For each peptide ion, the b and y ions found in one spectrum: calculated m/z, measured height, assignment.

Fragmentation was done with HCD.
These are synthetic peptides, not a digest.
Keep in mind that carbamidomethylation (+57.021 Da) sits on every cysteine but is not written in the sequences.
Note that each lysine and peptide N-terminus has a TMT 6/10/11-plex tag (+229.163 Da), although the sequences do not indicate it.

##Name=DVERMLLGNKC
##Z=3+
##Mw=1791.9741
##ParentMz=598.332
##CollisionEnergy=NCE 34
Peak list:
m/z 1064.579 (7) [y7+]
m/z 933.539 (9) [y6+]
m/z 820.455 (100) [y5+]
m/z 729.409 (9) [b4+]
m/z 724.899 (46) [y10++]
m/z 707.371 (69) [y4+]
m/z 675.365 (6) [y9++]
m/z 650.349 (17) [y3+]
m/z 629.345 (9) [b9++]
m/z 610.844 (24) [y8++]
m/z 573.308 (20) [b3+]
m/z 572.323 (6) [b8++]
m/z 543.813 (7) [b7++]
m/z 536.306 (13) [y2+]
m/z 487.271 (11) [b6++]
m/z 444.266 (15) [b2+]
m/z 430.729 (7) [b5++]
m/z 410.731 (7) [y5++]
m/z 365.208 (30) [b4++]
m/z 345.197 (22) [b1+]
m/z 179.048 (11) [y1+]
$$$$

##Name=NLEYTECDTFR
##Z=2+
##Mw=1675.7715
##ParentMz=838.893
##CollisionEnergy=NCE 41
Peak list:
m/z 1502.667 (7) [b10+]
m/z 1254.551 (8) [b8+]
m/z 1220.489 (7) [y9+]
m/z 1091.446 (17) [y8+]
m/z 979.493 (17) [b6+]
m/z 928.383 (8) [y7+]
m/z 850.451 (12) [b5+]
m/z 827.335 (8) [y6+]
m/z 749.403 (40) [b4+]
m/z 698.293 (23) [y5+]
m/z 586.340 (89) [b3+]
m/z 538.262 (6) [y4+]
m/z 457.297 (43) [b2+]
m/z 423.235 (100) [y3+]
m/z 344.213 (95) [b1+]
m/z 322.187 (22) [y2+]
m/z 175.119 (100) [y1+]
$$$$

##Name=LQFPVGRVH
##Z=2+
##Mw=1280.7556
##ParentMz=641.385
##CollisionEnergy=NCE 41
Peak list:
m/z 939.516 (20) [y8+]
m/z 871.524 (13) [b6+]
m/z 814.502 (20) [b5+]
m/z 811.457 (18) [y7+]
m/z 715.434 (9) [b4+]
m/z 664.389 (37) [y6+]
m/z 618.381 (83) [b3+]
m/z 514.316 (22) [b7++]
m/z 471.313 (80) [b2+]
m/z 468.268 (8) [y4+]
m/z 411.246 (6) [y3+]
m/z 343.254 (53) [b1+]
m/z 255.145 (16) [y2+]
m/z 156.077 (100) [y1+]
$$$$

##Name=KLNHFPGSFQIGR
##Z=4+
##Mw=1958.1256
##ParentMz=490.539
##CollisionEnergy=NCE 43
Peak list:
m/z 861.458 (23) [y8+]
m/z 814.555 (15) [b3+]
m/z 764.405 (29) [y7+]
m/z 707.383 (11) [y6+]
m/z 700.512 (3) [b2+]
m/z 630.318 (1) [y11++]
m/z 626.882 (2) [b7++]
m/z 620.352 (9) [y5+]
m/z 587.428 (8) [b1+]
m/z 549.845 (7) [b5++]
m/z 476.311 (48) [b4++]
m/z 473.283 (12) [y4+]
m/z 431.233 (4) [y8++]
m/z 407.781 (100) [b3++]
m/z 350.760 (17) [b2++]
m/z 345.224 (10) [y3+]
m/z 317.876 (1) [b4+++]
m/z 294.218 (12) [b1++]
m/z 232.140 (9) [y2+]
m/z 175.119 (26) [y1+]
$$$$